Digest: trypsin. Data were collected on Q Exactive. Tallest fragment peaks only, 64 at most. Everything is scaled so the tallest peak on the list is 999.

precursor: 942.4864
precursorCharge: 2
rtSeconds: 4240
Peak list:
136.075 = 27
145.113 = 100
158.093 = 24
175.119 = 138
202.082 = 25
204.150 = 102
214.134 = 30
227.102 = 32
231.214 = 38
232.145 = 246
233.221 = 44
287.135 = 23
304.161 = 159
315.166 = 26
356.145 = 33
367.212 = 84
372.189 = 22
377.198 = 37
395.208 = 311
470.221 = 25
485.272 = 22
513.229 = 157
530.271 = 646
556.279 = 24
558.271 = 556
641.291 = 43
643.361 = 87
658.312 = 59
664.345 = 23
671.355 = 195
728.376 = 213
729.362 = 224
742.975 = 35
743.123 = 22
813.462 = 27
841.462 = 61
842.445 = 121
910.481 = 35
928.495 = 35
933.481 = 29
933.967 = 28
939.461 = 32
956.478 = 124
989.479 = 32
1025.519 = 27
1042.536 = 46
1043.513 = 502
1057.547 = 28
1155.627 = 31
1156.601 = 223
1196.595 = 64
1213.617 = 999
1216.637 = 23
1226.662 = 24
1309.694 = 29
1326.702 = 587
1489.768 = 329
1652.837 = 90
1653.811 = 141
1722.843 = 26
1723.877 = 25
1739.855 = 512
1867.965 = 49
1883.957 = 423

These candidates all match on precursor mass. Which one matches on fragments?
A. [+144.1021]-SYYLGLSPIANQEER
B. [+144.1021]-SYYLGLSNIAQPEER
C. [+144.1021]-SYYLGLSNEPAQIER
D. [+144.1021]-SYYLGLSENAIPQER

B
Per candidate, the matched b and y ions number 16 for A, 22 for B, 18 for C and 17 for D.

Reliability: very strong
Annotation:
* 136.075 = imm Y
* 158.093 = y1-NH3
* 175.119 = y1
* 202.082 = int SN
* 204.150 = a1
* 227.102 = int PE
* 232.145 = b1
* 287.135 = y2-NH3
* 304.161 = y2
* 315.166 = int LSN
* 356.145 = int PEE
* 367.212 = a2
* 372.189 = int GLSN
* 377.198 = b2-H2O
* 395.208 = b2
* 513.229 = y4-NH3
* 530.271 = a3
* 558.271 = b3
* 641.291 = y5-NH3
* 643.361 = a4
* 658.312 = y5
* 671.355 = b4
* 728.376 = b5
* 729.362 = y6
* 813.462 = a6
* 841.462 = b6
* 842.445 = y7
* 910.481 = b7-H2O
* 928.495 = b7
* 933.481 = parent-H2O++
* 933.967 = parent-NH3++
* 939.461 = y8-NH3
* 956.478 = y8
* 1025.519 = b8-NH3
* 1042.536 = b8
* 1043.513 = y9
* 1155.627 = b9
* 1156.601 = y10
* 1196.595 = y11-NH3
* 1213.617 = y11
* 1226.662 = b10
* 1309.694 = y12-NH3
* 1326.702 = y12
* 1489.768 = y13
* 1652.837 = y14